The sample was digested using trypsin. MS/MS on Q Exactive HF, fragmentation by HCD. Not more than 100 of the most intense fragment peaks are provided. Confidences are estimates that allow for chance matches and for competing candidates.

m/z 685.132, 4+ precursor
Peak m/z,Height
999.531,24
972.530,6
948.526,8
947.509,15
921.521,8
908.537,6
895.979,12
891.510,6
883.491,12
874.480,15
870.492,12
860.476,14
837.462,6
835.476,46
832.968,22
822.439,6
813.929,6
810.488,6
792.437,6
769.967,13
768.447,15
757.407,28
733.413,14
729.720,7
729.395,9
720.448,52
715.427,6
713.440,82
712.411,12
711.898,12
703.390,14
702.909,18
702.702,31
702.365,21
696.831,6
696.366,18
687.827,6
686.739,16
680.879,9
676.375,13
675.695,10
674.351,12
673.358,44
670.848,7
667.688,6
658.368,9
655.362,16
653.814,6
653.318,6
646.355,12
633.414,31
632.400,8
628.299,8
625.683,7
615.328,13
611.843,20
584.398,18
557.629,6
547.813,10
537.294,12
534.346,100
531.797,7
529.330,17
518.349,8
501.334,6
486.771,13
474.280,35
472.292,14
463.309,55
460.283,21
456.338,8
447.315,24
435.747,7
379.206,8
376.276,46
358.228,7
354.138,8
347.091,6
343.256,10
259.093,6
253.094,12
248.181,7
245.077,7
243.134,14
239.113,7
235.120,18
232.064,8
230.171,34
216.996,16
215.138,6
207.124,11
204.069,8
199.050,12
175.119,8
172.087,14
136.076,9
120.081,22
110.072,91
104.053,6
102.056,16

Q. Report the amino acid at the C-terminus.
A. K = lysine.

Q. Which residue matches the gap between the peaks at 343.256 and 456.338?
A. Taking the difference yields 113.082, in agreement with leucine or isoleucine (L/I), residue mass 113.084.

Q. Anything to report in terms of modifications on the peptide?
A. Yes, the peptide is modified: a TMT 6/10/11-plex tag on the N-terminus and a TMT 6/10/11-plex tag on K20.

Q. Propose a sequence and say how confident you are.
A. [TMT6plex]-ILQEPHFQSLLETHDSVASK[TMT6plex] - 0.99

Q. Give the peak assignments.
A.
| m/z | ion |
|---|---|
| 376.276 | y1 |
| 463.309 | y2 |
| 534.346 | y3 |
| 633.414 | y4 |
| 720.448 | y5 |
| 835.476 | y6 |
| 972.530 | y7 |
| 486.771 | y7 2+ |
| 537.294 | y8 2+ |
| 658.368 | y10 2+ |
| 822.439 | y13 2+ |
| 895.979 | y14 2+ |
| 675.695 | y16 3+ |
| 343.256 | b1 |
| 456.338 | b2 |
| 584.398 | b3 |
| 713.440 | b4 |
| 810.488 | b5 |
| 474.280 | b6 2+ |
| 547.813 | b7 2+ |
| 611.843 | b8 2+ |
| 655.362 | b9 2+ |
| 711.898 | b10 2+ |
| 768.447 | b11 2+ |
| 832.968 | b12 2+ |
| 883.491 | b13 2+ |
| 673.358 | b15 3+ |
| 702.365 | b16 3+ |
| 813.929 | y13-NH3 2+ |
| 646.355 | b9-H2O 2+ |
| 703.390 | b10-NH3 2+ |
| 874.480 | b13-H2O 2+ |
| 680.879 | parent-NH3 4+ |
| 207.124 | int. PH-CO |
| 215.138 | int. LE-CO |
| 235.120 | int. PH |
| 239.113 | int. TH |
| 243.134 | int. LE |
| 253.094 | int. HD |
| 102.056 | immonium E |
| 110.072 | immonium H |
| 120.081 | immonium F |
| 230.171 | cleaved tag |
| 702.702 | b16 3+ isotope |

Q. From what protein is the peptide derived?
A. MAGUK p55 subfamily member 2 (Mpp2, D3ZAA9), residues 94 to 113 (other genes whose proteins hold it: 1).

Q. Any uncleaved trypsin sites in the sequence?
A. There are none.

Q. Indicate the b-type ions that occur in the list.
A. b1, b2, b3, b4, b5, b6, b7, b8, b9, b10, b11, b12, b13, b15 and b16.

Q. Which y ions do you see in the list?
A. y1, y2, y3, y4, y5, y6, y7, y8, y10, y13, y14 and y16.